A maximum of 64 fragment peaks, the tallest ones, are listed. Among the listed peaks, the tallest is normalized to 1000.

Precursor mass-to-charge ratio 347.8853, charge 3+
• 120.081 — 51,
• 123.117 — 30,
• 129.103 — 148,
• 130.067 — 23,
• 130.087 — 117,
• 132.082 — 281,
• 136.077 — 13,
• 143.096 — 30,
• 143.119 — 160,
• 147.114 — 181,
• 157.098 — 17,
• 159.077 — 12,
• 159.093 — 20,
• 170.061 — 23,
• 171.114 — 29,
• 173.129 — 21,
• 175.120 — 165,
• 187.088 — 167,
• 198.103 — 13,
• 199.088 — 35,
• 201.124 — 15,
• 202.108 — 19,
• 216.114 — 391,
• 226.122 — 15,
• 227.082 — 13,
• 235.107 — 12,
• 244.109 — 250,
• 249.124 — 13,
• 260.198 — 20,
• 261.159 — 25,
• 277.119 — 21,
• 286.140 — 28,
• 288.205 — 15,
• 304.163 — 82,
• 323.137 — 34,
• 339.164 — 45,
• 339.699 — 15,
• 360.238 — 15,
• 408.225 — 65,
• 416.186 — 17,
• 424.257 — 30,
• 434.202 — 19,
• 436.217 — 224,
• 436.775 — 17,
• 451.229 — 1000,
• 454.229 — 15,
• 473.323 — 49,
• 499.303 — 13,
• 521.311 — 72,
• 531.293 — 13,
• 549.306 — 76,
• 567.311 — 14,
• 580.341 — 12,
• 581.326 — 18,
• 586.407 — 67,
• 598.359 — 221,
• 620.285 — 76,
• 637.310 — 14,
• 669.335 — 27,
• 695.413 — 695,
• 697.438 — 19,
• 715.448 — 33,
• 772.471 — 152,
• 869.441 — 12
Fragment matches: 175.120 y1+, 360.238 y2+, 473.323 y3+, 586.407 y4+, 715.448 y5+, 772.471 y6+, 171.114 b2+, 697.438 y5-H2O+, 143.119 a2+
Match: GLVGEIIK(cam)R
Estimated probability: 40%
Also possible: other (prob. 60%)

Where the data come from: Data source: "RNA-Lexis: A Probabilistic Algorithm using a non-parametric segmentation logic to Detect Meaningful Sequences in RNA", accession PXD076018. Source species: Homo sapiens. The protease used was trypsin. The data come from Orbitrap Exploris 480. Where isotope peaks gave a fragment's charge, it was converted to its singly charged m/z.